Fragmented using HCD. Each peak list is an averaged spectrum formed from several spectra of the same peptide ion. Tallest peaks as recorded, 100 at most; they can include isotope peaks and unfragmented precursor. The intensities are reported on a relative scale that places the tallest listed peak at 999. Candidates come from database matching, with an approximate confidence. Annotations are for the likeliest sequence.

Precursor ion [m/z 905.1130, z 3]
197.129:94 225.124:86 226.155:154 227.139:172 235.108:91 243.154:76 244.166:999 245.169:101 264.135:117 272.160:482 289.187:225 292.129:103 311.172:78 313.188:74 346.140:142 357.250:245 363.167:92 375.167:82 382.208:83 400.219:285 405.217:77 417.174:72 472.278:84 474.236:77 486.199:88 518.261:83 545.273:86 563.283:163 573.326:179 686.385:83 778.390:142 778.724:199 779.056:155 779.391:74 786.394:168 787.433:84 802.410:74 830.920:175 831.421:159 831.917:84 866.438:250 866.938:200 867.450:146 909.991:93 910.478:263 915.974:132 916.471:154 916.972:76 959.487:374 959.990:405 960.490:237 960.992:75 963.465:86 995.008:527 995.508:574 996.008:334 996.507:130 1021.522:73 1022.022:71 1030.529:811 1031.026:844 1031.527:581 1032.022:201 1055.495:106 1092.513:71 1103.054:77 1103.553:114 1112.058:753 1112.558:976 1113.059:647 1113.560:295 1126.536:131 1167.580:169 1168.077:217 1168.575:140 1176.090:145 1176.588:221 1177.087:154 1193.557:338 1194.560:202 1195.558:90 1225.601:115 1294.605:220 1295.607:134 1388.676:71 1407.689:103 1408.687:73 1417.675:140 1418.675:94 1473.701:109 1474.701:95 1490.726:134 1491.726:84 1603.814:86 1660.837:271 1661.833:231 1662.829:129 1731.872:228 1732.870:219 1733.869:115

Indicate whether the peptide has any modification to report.
Yes, it is modified: carbamylation on M13 and carbamidomethylation on C18.

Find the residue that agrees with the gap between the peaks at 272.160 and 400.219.
Subtraction gives 128.059, which matches the residue mass of glutamine (Q) (128.059).

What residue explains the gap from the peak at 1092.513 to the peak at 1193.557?
The gap amounts to 101.044; the matching residue is threonine (T) at residue mass 101.048.

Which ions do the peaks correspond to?
y2 = 244.166, y3 = 357.250, y4 = 472.278, y5 = 573.326, y8 = 963.465, y9 = 1092.513, y10 = 1193.557, y11 = 1294.605, y12 = 1407.689, b3 = 272.160, b4 = 400.219, b5 = 563.283, y2-H2O = 226.155, y2-NH3 = 227.139, b4-H2O = 382.208, b5-H2O = 545.273, b16-H2O = 1603.814, internal-ALQ = 313.188, internal-QYA = 363.167, internal-LQY = 405.217, y2 13C = 245.169, y10 13C = 1194.560, y10 13C2 = 1195.558, y11 13C = 1295.607, y12 13C = 1408.687

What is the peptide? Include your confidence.
SALQYAASVAGLM(carb)ITTEC(cam)MVTDLPK [0.99]